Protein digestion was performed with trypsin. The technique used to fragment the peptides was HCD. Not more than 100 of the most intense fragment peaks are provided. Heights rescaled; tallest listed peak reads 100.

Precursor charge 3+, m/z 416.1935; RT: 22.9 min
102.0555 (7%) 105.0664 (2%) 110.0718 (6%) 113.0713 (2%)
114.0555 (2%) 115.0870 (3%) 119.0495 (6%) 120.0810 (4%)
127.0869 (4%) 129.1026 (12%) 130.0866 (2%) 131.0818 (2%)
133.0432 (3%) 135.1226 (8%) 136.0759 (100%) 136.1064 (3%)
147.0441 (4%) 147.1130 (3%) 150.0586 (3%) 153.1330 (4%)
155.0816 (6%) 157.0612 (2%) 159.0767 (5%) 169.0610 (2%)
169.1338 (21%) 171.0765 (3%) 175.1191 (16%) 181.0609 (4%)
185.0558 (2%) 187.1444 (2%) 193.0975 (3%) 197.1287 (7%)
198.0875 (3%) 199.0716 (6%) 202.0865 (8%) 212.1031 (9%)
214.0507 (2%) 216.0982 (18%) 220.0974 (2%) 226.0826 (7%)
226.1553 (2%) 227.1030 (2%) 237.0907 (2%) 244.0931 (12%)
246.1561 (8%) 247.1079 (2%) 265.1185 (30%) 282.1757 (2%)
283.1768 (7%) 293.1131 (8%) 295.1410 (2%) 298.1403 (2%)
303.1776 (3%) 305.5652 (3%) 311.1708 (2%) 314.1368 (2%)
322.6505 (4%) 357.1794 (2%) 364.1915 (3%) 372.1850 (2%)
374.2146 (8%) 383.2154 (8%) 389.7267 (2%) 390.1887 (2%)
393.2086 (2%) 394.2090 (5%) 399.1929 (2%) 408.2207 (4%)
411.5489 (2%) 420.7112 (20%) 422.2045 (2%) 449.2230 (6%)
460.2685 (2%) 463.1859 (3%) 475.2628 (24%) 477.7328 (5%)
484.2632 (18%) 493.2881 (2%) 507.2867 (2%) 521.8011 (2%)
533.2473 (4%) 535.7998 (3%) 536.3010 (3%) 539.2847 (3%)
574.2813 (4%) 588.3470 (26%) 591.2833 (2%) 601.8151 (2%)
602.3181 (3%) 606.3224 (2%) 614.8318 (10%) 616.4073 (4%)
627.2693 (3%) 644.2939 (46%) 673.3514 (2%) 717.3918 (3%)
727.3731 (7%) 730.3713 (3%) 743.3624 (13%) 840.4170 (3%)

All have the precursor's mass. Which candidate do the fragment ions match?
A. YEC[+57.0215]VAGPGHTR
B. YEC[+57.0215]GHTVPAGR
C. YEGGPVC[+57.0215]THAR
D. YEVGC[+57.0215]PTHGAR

YEGGPVC[+57.0215]THAR, candidate C. How many b and y ions match? 3 for A, 4 for B, 13 for C and 5 for D.

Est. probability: 99%
Peak assignments: Imm-E = 102.06 | Imm-H = 110.07 | internal GP-CO = 127.09 | Imm-C(cam) = 133.04 | Imm-Y = 136.08 | internal GP = 155.08 | internal PV-CO = 169.13 | y_1 = 175.12 | internal PV = 197.13 | internal GGP = 212.10 | internal EGG-H2O = 226.08 | internal EGG = 244.09 | y_2 = 246.16 | a_2 = 265.12 | b_2 = 293.11 | internal GGPV = 311.17 | y_5-NH3^2+ = 314.14 | y_5^2+ = 322.65 | y_6^2+ = 372.19 | y_3 = 383.22 | y_7^2+ = 420.71 | y_8^2+ = 449.22 | y_9^2+ = 477.73 | y_4 = 484.26 | y_10-H2O^2+ = 533.25 | y_5-NH3 = 627.27 | y_5 = 644.29 | y_6 = 743.36 | y_7 = 840.42